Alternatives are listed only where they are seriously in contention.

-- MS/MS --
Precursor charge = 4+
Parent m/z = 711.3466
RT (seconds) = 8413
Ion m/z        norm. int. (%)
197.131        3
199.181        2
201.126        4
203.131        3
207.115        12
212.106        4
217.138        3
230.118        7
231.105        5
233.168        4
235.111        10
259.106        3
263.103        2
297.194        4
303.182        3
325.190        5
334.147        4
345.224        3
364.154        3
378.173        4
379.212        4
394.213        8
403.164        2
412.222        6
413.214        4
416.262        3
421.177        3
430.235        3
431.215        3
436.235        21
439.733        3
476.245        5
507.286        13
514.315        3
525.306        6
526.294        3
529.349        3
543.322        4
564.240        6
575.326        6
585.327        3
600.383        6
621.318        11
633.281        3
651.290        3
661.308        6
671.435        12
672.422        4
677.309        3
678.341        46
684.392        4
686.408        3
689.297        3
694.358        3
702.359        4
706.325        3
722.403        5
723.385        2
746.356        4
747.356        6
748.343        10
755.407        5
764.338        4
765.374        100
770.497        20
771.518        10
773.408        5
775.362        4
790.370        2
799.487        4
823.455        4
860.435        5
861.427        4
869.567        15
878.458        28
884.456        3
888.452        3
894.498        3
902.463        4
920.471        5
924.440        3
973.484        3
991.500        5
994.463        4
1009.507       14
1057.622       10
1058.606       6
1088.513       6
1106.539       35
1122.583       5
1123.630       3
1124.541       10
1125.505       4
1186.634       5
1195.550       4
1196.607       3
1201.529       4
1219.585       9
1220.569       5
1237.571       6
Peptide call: MQMFQLHGDEFC[Carbamidomethyl]PVLDATFVMVAR
Estimated probability: 90%
Other contenders: -
Formula: C126H192N32O35S4
Monoisotopic mass: 2841.3111 Da
Intensity explained: 8%
Cleavages seen: 7 of 23
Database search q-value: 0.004
Residues whose order the peaks leave open: M1-V14, V20-M21, V22-R24
Peak assignments: y3 = 345.22 | y5 = 575.33 | y6 = 722.40 | y7 = 823.46 | y7^2 = 412.22 | y8 = 894.50 | y9 = 1009.51 | y10 = 1122.58 | y9-H2O = 991.50 | b19-H2O^2 = 1125.51

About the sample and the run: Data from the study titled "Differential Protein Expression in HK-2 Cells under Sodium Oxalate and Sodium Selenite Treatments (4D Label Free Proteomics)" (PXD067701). Sample from Homo sapiens. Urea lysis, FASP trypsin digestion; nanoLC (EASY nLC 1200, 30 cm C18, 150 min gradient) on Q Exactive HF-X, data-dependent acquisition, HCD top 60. Experimental condition: strain: HK-2; material: cells; treatment: sodium oxalate. Proteolytic enzyme: trypsin. Peptides were fragmented with HCD.